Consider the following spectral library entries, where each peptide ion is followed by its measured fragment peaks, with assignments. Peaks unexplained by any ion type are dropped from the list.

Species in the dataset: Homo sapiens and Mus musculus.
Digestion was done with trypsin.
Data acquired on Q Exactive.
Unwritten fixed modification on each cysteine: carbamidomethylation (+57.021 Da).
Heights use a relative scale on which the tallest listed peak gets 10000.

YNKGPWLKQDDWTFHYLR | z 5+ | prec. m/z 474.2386
101.071 (963) [imm Q]
110.071 (1677) [imm H]
120.081 (2659) [imm F]
127.086 (454) [GP-CO internal]
136.075 (10000) [imm Y]
155.081 (582) [GP internal]
159.091 (2289) [imm W]
175.118 (1139) [y1]
288.201 (734) [y2]
294.665 (1244) [y4++]
341.159 (482) [GPW internal]
368.199 (447) [y5++]
418.723 (534) [y6++]
451.266 (1562) [y3]
503.251 (527) [y7-NH3++]
511.762 (649) [y7++]
588.324 (1633) [y4]
654.660 (460) [y15+++]
682.310 (549) [y10-NH3++]
735.395 (1057) [y5]
754.859 (234) [y11++]
836.437 (781) [y6]
Posterior probability: 99%